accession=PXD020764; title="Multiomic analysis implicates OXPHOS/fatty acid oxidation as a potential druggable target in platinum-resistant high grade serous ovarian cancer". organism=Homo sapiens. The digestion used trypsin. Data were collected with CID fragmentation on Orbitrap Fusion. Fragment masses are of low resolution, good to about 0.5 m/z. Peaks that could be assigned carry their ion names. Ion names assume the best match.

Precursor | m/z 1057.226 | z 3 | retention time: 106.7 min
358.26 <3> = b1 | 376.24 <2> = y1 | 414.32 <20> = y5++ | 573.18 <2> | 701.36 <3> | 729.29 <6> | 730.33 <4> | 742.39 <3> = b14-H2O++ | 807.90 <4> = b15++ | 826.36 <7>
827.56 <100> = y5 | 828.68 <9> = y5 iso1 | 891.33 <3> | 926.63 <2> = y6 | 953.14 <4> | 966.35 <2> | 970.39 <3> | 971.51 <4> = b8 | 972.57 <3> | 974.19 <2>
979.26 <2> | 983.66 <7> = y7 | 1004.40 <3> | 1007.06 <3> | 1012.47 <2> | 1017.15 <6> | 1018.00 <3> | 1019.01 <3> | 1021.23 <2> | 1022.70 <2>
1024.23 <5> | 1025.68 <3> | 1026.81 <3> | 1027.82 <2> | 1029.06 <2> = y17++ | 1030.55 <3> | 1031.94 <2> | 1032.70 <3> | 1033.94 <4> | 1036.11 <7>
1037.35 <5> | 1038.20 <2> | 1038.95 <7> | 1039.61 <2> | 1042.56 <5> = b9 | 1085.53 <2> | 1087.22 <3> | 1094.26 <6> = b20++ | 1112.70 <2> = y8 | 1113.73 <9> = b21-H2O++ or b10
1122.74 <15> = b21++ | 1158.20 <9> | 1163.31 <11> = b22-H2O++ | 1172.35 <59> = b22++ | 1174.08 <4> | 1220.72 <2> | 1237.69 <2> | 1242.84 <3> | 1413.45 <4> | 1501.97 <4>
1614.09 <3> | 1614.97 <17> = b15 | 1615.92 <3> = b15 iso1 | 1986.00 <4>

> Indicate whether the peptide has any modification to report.
Yes, this peptide carries a TMT 6/10/11-plex tag on the N-terminus, acetylation on K26 and a TMT 6/10/11-plex tag on K27.

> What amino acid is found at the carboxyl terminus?
Lysine, K.

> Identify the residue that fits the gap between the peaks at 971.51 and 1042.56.
With a residue mass of 71.04, alanine (A) matches the gap of 71.05.

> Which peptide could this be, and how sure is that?
[TMT6plex]-QPSGDSGLAAETSAISQDLEGVPPSK[Acetyl]K[TMT6plex] (99%)

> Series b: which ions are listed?
b1, b8, b9, b15, b20, b21 and b22.

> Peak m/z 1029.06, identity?
That peak, m/z 1029.06, is y17++: the last 17 residues (ETSAISQDLEGVPPSKK), charge 2+.

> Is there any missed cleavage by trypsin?
No site was missed.